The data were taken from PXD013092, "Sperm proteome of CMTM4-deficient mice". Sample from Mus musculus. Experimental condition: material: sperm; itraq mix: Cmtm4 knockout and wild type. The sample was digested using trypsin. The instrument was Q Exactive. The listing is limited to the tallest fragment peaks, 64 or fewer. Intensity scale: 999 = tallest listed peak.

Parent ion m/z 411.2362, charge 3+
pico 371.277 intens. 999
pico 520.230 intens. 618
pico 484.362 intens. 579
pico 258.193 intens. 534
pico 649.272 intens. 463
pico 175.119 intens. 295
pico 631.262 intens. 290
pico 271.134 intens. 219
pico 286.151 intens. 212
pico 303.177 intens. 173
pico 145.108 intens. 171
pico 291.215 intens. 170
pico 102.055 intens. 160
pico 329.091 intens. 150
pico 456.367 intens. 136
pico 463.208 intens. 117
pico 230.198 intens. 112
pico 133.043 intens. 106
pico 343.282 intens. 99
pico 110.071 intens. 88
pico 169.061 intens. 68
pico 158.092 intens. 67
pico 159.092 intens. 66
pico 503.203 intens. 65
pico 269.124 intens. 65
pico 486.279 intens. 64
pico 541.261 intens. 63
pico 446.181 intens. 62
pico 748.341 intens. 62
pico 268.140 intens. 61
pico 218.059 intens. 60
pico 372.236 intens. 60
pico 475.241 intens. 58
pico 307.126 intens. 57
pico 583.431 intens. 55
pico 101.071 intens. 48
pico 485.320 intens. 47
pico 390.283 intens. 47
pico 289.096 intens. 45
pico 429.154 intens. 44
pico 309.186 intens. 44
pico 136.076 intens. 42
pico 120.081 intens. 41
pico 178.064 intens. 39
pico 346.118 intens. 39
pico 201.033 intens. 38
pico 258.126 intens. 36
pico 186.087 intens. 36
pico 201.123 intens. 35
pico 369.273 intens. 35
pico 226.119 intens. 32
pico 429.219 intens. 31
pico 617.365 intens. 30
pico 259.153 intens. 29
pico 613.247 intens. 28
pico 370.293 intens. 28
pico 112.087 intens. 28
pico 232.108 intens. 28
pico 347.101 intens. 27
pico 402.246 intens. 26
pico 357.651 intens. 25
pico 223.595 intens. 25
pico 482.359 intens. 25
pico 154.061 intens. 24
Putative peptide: (itraq4)-LIIVEGC(cam)QR
How sure: high, 99%
Close rivals: none
Mods: an iTRAQ 4-plex tag on the N-terminus and carbamidomethylation on C7 | Theoretical neutral mass: 1230.6876 Da | Precursor mass error: -0.7 ppm | Share of listed intensity explained: 76% | Bonds covered: 8 of 8 | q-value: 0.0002 | Neutral mass: 1230.687 Da
Matched peaks: 371.277 b2 | 520.230 y4 | 484.362 b3 | 258.193 b1 | 649.272 y5 | 175.119 y1 | 631.262 y5-H2O | 286.151 y2-NH3 | 303.177 y2 | 145.108 whole tag | 102.055 imm(E) | 329.091 EGC(cam)-H2O internal | 456.367 a3 | 463.208 y3 | 230.198 a1 | 133.043 imm(C(cam)) | 343.282 a2 | 158.092 y1-NH3 | 503.203 y4-NH3 | 446.181 y3-NH3 | 748.341 y6 | 218.059 GC(cam) internal | 583.431 b4 | 101.071 imm(Q) | 289.096 C(cam)Q internal | 346.118 GC(cam)Q internal | 112.087 imm(R-NH3) | 232.108 y3²⁺ | 347.101 EGC(cam) internal | 223.595 y3-NH3²⁺